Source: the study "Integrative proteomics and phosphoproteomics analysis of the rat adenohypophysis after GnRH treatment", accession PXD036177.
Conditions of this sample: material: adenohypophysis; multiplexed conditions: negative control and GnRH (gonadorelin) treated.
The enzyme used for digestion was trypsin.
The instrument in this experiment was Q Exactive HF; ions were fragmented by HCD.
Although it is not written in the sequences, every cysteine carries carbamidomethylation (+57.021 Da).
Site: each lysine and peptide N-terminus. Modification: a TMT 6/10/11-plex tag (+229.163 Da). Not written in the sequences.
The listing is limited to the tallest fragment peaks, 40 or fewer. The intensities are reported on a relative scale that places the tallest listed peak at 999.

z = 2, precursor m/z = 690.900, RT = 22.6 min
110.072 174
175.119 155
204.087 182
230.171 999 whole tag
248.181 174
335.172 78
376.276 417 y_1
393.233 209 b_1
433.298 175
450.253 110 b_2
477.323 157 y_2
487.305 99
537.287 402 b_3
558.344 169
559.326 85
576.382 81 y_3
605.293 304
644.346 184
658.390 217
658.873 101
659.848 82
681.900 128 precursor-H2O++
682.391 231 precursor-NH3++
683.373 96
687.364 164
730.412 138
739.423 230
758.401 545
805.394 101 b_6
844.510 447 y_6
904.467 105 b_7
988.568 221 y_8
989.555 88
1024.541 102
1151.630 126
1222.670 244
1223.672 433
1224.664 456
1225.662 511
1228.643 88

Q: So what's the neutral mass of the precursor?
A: 1379.785 Da, which is the difference m/z − 1.00728 multiplied by 2.

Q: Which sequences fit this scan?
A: YGSPGNVTK
Reliability: 99%
Alternative assignments: none in contention